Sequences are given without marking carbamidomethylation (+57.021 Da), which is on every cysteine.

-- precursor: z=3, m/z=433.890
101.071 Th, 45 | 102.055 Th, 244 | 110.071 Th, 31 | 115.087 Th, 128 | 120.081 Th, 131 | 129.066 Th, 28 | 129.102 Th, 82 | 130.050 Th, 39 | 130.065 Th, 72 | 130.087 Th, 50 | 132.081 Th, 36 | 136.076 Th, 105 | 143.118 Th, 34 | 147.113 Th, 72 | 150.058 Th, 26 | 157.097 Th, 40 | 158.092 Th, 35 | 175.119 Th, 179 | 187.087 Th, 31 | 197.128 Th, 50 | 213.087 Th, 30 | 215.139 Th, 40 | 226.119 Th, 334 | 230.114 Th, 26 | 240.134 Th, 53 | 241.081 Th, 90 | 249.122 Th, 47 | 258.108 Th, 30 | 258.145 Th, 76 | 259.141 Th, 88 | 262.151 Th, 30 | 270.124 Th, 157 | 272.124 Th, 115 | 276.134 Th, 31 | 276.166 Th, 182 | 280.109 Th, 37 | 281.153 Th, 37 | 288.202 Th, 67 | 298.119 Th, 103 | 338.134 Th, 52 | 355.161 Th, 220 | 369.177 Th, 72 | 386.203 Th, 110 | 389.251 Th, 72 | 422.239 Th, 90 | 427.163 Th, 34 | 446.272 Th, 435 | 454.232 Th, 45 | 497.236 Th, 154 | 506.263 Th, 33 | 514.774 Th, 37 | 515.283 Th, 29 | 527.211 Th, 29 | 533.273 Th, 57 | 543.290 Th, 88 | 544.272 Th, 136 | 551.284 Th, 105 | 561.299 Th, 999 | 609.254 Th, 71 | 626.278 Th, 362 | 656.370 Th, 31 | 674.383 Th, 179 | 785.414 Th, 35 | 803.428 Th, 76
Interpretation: VGDPQELN(+0.98)GITR 99%
Mods: deamidation on N8; Theoretical neutral mass: 1298.6466 Da; Share of listed intensity explained: 69%; Cleavages seen: 10 of 11; Species: Homo sapiens; Neutral mass: 1298.648 Da; Order not fixed by the main ion series: V1-G2
Annotation: 561.299: y5, 446.272: y4, 626.278: b6, 226.119: PQ internal, 102.055: immonium E, 355.161: PQE internal, 276.166: y2, 175.119: y1, 674.383: y6, 497.236: b5, 544.272: y5-NH3, 272.124: b3, 259.141: y2-NH3, 543.290: y5-H2O, 129.102: a2, 803.428: y7, 369.177: b4, 389.251: y3, 609.254: b6-NH3, 197.128: IT-H2O internal, 101.071: immonium Q, 157.097: b2, 215.139: IT internal, 514.774: y9++, 281.153: y5++, 785.414: y7-H2O, 158.092: y1-NH3, 506.263: y9-NH3++, 656.370: y6-H2O, 258.108: QE internal, 213.087: DP internal, 230.114: QE-CO internal

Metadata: Taxonomy: Homo sapiens. Recorded for this sample: material: colorectal tissue, microdissected cells (FFPE); clinical group: cancer. Proteolysis: trypsin. How were the ions fragmented? By HCD.